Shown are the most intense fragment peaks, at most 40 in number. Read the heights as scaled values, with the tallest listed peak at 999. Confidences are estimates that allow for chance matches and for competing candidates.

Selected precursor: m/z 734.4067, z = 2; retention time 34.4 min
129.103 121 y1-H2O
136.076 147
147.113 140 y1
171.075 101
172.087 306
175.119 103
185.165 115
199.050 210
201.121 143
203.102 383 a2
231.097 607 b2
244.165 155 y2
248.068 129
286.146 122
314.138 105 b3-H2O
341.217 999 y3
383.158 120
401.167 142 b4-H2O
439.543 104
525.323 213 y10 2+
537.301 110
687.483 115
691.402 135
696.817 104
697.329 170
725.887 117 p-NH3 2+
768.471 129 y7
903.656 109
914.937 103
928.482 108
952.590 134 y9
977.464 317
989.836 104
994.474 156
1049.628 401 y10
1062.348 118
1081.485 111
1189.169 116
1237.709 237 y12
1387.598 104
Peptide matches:
#1 TETSPALLQSVPPK 0.99
Modifications: none; Calculated monoisotopic mass: 1466.7981 Da; Intensity explained: 52%; Cleavages seen: 7 of 13; Measured neutral mass: 1466.799 Da; Residues the ladder does not order: T1-E2, T3-S4, A6-L7, L8-V11

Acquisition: Conditions of this sample: run type: standard. Method used for fragmentation: HCD. Material: synthetic peptides.